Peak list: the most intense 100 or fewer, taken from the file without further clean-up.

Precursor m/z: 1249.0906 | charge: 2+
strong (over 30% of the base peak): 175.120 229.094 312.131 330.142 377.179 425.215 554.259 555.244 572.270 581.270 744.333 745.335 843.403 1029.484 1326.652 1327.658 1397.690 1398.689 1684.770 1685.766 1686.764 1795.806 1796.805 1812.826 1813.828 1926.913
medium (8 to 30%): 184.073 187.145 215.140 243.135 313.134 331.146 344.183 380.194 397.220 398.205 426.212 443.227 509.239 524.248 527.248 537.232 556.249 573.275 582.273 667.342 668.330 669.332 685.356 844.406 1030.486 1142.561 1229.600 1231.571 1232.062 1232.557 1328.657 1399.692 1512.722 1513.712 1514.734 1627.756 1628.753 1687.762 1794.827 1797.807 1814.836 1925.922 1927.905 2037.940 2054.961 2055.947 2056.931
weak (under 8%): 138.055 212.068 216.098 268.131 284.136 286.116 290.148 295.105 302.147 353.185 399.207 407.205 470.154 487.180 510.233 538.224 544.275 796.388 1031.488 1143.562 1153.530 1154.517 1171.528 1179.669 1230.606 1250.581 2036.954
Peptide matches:
* (cam)-GNTIEIQGDDAPSLWVYGFSDR (confidence 40%)
Fragment ions: y1 = 175.12 | internal TI-CO = 187.15 | b2-NH3 = 212.07 | internal TI = 215.14 | internal NT = 216.10 | b2 = 229.09 | internal IE = 243.14 | y2 = 290.15 | a3 = 302.15 | b3-H2O = 312.13 | b3-H2O M+1 = 313.13 | b3 = 330.14 | b3 M+1 = 331.15 | internal TIE = 344.18 | y3 = 377.18 | b4-H2O = 425.22 | b4 = 443.23 | y4 = 524.25 | a5 = 544.28 | b5-H2O = 554.26 | b5-NH3 = 555.24 | b5-NH3 M+1 = 556.25 | b5 = 572.27 | b5 M+1 = 573.28 | y5 = 581.27 | y5 M+1 = 582.27 | b6-H2O = 667.34 | b6-NH3 = 668.33 | b6-NH3 M+1 = 669.33 | b6 = 685.36 | y6 = 744.33 | y6 M+1 = 745.34 | b7-NH3 = 796.39 | y7 = 843.40 | y7 M+1 = 844.41 | y8 = 1029.48 | y8 M+1 = 1030.49 | y8 M+2 = 1031.49 | y9 = 1142.56 | y9 M+1 = 1143.56 | b11 = 1171.53 | y10 = 1229.60 | y10 M+1 = 1230.61 | y11 = 1326.65 | y11 M+1 = 1327.66 | y11 M+2 = 1328.66 | y12 = 1397.69 | y12 M+1 = 1398.69 | y12 M+2 = 1399.69 | y13 = 1512.72 | y14 = 1627.76 | y14 M+1 = 1628.75 | y15 = 1684.77 | y15 M+1 = 1685.77 | y15 M+2 = 1686.76 | y15 M+3 = 1687.76 | y16-H2O = 1794.83 | y16-NH3 = 1795.81 | y16-NH3 M+1 = 1796.81 | y16-NH3 M+2 = 1797.81 | y16 = 1812.83 | y16 M+1 = 1813.83 | y16 M+2 = 1814.84 | y17 = 1925.92 | y17 M+1 = 1926.91 | y17 M+2 = 1927.91 | y18-H2O = 2036.95 | y18-H2O M+1 = 2037.94 | y18 = 2054.96

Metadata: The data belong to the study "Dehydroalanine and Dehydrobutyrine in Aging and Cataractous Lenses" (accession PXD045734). This sample is of Homo sapiens origin. The study quantifies dehydroalanine and dehydrobutyrine modifications on human lens proteins as a function of donor age and age-related nuclear cataract. Lenses from donors of different age groups, with or without cataract, were dissected into regions and fractionated by solubility before label-free proteomics. Conditions of this sample: material: lens fiber cells; extract: urea-insoluble fraction; lens region: outer nucleus. Proteins were digested with trypsin. How were the spectra acquired? On Q Exactive, using HCD.